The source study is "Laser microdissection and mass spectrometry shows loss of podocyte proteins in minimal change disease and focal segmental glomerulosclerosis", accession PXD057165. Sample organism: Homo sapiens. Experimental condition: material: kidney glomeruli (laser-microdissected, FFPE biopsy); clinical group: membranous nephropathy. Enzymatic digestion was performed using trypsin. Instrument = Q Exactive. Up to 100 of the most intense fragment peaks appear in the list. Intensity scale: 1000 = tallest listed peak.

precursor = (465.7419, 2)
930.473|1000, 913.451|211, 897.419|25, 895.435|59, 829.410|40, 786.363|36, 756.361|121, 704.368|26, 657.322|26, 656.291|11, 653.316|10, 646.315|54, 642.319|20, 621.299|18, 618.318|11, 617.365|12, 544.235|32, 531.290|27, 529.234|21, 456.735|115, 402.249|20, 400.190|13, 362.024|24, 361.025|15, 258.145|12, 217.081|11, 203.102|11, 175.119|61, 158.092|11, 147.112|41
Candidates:
* QRDELNR (90%)
Modifications: none | Calculated monoisotopic mass: 929.4679 Da | Precursor mass error: +1.5 ppm | Neutral mass: 929.469 Da
Annotated peaks:
- y1-NH3, 158.09
- y1, 175.12
- b3, 400.19
- y3, 402.25
- precursor-H2O++, 456.74
- b4, 529.23
- y4, 531.29
- b5, 642.32
- y5, 646.32
- b6, 756.36
- precursor, 930.47